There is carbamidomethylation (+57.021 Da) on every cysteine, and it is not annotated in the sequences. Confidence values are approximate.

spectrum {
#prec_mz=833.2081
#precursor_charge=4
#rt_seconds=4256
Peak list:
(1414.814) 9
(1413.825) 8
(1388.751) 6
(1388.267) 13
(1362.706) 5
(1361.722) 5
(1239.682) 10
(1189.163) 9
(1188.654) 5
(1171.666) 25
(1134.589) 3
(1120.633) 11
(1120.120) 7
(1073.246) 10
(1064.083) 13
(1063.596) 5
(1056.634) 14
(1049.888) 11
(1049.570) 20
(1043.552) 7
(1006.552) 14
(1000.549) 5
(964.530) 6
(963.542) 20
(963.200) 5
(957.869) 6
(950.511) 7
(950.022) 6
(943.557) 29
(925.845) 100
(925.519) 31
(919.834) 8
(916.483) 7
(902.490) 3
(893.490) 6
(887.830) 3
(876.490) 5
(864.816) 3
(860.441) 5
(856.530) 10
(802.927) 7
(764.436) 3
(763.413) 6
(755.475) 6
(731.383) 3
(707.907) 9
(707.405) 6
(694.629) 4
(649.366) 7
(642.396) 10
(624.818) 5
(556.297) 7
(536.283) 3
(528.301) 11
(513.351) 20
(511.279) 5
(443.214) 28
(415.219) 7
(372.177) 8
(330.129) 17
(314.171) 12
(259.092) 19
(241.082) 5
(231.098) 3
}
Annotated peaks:
314.171 b3
330.129 int(AEE)
372.177 int(EEL)
415.219 a4
443.214 b4
513.351 y4
528.301 a5
536.283 int(PSLTH)
556.297 b5
642.396 y5
649.366 int(PSLTHL)
707.405 y11^2+
707.907 y11^2+ isotope
755.475 y6
856.530 y7
925.519 y24^3+
925.845 y24^3+ isotope
943.557 y8
950.022 y16^2+
950.511 b18-NH3^2+
963.200 y25^3+
1006.552 y17^2+
1056.634 y9
1063.596 y18^2+
1120.120 y19^2+
1171.666 y10
1188.654 y20^2+
1189.163 y20^2+ isotope
1413.825 y11
Match: LAEELPSLTHLNLSGNNLK[GG]DISTLEPLKR
How sure: 99%
Not ruled out: none close
Mods: a diglycine remnant of ubiquitin on K19; Precursor error: +1.3 ppm; Cleavages seen: 16 of 28; Measured neutral mass: 3328.803 Da; Stretches of unproven order: L1-E3, P6-T9, S14-L18, P26-R29

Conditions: The biological material was derived from Mus musculus. Recorded for this sample: material: macrophages; treatment: interleukin-4; extract: K-ε-GG ubiquitin remnant peptide enrichment. Proteins were cut into peptides with trypsin. Instrument: Q Exactive; fragmentation: HCD.